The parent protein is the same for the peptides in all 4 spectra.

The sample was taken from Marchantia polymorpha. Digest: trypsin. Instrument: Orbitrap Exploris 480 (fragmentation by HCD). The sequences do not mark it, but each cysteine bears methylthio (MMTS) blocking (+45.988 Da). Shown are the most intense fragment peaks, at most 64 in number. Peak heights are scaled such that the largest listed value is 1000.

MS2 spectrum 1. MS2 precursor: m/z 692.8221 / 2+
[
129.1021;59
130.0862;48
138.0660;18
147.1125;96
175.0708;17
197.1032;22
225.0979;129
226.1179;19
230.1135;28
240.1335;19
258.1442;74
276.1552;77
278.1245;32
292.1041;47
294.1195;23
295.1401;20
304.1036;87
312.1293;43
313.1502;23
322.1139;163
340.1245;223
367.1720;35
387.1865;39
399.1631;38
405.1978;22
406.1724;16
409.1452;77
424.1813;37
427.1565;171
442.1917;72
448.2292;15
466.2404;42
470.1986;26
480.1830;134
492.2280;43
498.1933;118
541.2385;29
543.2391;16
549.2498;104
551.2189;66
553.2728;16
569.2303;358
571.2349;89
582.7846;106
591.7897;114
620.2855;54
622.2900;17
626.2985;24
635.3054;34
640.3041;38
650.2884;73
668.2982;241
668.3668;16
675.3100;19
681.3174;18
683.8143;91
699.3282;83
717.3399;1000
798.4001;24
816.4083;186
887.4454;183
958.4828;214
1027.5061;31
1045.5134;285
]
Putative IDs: {"DSHSAAVPAGSEEK": "99%"}
Assignments: y7 = 717.34, b6 = 569.23, y11 = 1045.51, b7 = 668.30, b3 = 340.12, y10 = 958.48, y8 = 816.41, y9 = 887.45, b4 = 427.16, b3-H2O = 322.11, b5-H2O = 480.18, int. SH = 225.10, b5 = 498.19, y12^2+ = 591.79, y12-H2O^2+ = 582.78, y5 = 549.25, y1 = 147.11, parent-H2O^2+ = 683.81, int. PAGSEE = 571.23, y7-H2O = 699.33, b4-H2O = 409.15, y2 = 276.16, y2-H2O = 258.14, b7-H2O = 650.29, int. PAGSE = 442.19, b6-H2O = 551.22, y1-H2O = 129.10, y6 = 620.29, y1-NH3 = 130.09, a3 = 312.13, y4 = 492.23, y3-H2O = 387.19, a4 = 399.16, a7 = 640.30, int. HSAA = 367.17, y13^2+ = 635.31, y11-H2O = 1027.51, a6 = 541.24, int. SAA = 230.11, a5 = 470.20, y13-H2O^2+ = 626.30, y8-H2O = 798.40, int. PAGS = 313.15, int. SH-CO = 197.10, y3 = 405.20, int. PAG = 226.12, a2 = 175.07

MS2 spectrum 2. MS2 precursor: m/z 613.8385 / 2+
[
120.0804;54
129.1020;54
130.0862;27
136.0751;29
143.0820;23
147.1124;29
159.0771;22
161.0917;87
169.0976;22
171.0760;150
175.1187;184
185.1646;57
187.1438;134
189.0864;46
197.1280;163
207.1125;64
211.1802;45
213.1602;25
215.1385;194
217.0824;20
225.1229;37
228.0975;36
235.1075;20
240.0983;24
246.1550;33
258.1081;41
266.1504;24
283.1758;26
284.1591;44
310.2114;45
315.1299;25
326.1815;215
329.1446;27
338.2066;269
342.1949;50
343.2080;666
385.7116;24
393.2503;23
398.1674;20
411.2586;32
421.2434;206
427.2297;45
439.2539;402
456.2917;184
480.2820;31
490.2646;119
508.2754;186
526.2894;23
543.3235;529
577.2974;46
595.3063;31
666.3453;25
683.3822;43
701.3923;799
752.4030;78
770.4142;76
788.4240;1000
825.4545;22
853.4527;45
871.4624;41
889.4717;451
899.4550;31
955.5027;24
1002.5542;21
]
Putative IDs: {"[Gln->pyro-Glu]-QILTSSASLPAR": "99%"}
Assignments: y8 = 788.42, y7 = 701.39, y3 = 343.21, y5 = 543.32, y9 = 889.47, b4 = 439.25, b3 = 338.21, y3-NH3 = 326.18, b4-H2O = 421.24, int. LT = 215.14, b5-H2O = 508.28, y4 = 456.29, y1 = 175.12, a2 = 197.13, int. TS-H2O = 171.08, int. LT-CO = 187.14, int. TS-CO = 161.09, y8-H2O = 770.41, b2-H2O = 207.11, y7-H2O^2+ = 342.19, int. TS = 189.09, a3 = 310.21, y7-H2O = 683.38, y9-H2O = 871.46, b2 = 225.12, y2 = 246.16, a4 = 411.26, b6-H2O = 595.31, b7-H2O = 666.35, y8-H2O^2+ = 385.71, b5 = 526.29, int. SA = 159.08, int. PA = 169.10, y10 = 1002.55

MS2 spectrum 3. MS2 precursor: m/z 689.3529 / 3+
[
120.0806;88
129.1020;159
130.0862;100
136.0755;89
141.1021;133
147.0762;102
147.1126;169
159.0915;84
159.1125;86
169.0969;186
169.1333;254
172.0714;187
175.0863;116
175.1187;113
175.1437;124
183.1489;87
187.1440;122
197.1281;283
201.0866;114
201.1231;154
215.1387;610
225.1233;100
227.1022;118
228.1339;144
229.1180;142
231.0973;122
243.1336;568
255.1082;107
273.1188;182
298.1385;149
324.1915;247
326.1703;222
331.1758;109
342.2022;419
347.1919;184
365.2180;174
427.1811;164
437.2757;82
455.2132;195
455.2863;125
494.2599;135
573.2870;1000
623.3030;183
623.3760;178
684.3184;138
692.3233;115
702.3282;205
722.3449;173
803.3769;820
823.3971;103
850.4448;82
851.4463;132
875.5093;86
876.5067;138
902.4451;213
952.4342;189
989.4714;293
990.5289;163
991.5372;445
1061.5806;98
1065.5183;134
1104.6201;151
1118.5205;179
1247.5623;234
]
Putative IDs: {"EIVLPAPVEESVTEPEAEK": "99%"}
Assignments: y5 = 573.29, y7 = 803.38, a2 = 215.14, b2 = 243.13, b3 = 342.20, y9 = 989.47, int. PV = 197.13, int. PV-CO = 169.13, b3-H2O = 324.19, y11 = 1247.56, int. PVE = 326.17, y8 = 902.45, y6 = 702.33, int. PVEE = 455.21, int. PA = 169.10, y3 = 347.19, int. PAPVEE = 623.30, y10 = 1118.52, b6 = 623.38, int. PAPV = 365.22, y13^2+ = 722.34, y1 = 147.11, int. EPEA = 427.18, y1-H2O = 129.10, int. VT = 201.12, int. PEA = 298.14, int. VE = 229.12, y6-H2O = 684.32, int. PAPVE = 494.26, int. PA-CO = 141.10, b4 = 455.29, int. TE = 231.10, int. EP = 227.10, int. EA = 201.09, b2-H2O = 225.12, y1-NH3 = 130.09, b4-H2O = 437.28

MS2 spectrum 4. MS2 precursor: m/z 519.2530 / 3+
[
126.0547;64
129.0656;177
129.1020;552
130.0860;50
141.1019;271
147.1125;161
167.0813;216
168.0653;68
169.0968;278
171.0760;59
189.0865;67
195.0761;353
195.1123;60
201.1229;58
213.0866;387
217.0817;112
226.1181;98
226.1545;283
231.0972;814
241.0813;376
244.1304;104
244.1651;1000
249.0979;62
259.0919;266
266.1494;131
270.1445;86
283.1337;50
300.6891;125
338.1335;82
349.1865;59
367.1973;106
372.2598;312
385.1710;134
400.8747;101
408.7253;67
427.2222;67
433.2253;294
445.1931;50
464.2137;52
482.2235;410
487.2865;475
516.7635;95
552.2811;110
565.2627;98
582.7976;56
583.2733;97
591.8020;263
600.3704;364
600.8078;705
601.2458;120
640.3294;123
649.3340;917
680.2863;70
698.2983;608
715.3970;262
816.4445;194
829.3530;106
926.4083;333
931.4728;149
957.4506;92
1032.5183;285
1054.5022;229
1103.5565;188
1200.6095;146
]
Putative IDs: {"EEPPATDTDLDKPK": "99%"}
Assignments: y2 = 244.17, y12^2+ = 649.33, a2 = 231.10, y11^2+ = 600.81, y1-H2O = 129.10, y4 = 487.29, int. PPATD = 482.22, b2-H2O = 241.08, y5 = 600.37, y3 = 372.26, y12^3+ = 433.23, y9 = 1032.52, y2-H2O = 226.15, int. PA = 169.10, int. PA-CO = 141.10, b2 = 259.09, y11-H2O^2+ = 591.80, y6 = 715.40, y7 = 816.44, y10 = 1103.56, y1 = 147.11, y8 = 931.47, y11 = 1200.61, int. PATD = 385.17, int. PPA = 266.15, y5^2+ = 300.69, y12-H2O^2+ = 640.33, int. PATDTD = 601.25, int. TD = 217.08, y10^2+ = 552.28, int. PPAT = 367.20, int. DK = 244.13, y11^3+ = 400.87, int. PPATDT = 583.27, y9^2+ = 516.76, int. PAT = 270.14, b3-H2O = 338.13, int. TD-CO = 189.09, y7^2+ = 408.73, int. PP = 195.11, int. DTDL = 445.19, y1-NH3 = 130.09

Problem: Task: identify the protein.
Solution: Uncharacterized protein (AXG93_2381s1380, A0A176VQ56).